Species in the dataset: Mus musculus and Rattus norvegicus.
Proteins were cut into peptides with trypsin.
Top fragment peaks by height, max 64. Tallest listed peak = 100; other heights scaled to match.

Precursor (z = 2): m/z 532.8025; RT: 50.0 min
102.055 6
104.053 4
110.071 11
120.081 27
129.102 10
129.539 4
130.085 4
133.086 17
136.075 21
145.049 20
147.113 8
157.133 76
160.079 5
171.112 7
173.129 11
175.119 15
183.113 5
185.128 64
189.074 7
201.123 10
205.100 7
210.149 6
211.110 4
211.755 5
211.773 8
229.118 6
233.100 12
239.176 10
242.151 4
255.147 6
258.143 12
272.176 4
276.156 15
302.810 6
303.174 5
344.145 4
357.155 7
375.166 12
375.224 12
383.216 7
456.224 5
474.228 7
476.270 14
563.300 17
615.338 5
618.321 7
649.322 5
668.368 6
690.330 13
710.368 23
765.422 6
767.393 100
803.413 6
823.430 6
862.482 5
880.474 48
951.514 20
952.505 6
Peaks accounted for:
- 147.113: y1 +K
- 276.156: y2 +Q(+0.98)
- 375.224: y3 +V
- 476.270: y4 +T
- 563.300: y5 +S
- 710.368: y6 +F
- 767.393: y7 +G
- 880.474: y8 +I
- 951.514: y9 +A
- 185.128: b2 +LA
- 129.102: y1-H2O
- 130.085: y1-NH3
- 258.143: y2-H2O
- 157.133: a2
- 171.112: IG internal
- 173.129: TV-CO internal
- 183.113: TV-H2O internal
- 201.123: TV internal
- 229.118: VQ(+0.98) internal
- 242.151: AIG internal
- 120.081: immonium F
First choice: LAIGFSTVQ(+0.98)K
Estimated confidence: very high
Elemental formula: C49H81N11O15; Theoretical neutral mass: 1063.5914 Da; Precursor error: -0.9 ppm; Backbone bonds with an ion: 9 of 9; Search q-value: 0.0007; Order not shown by the fragments: none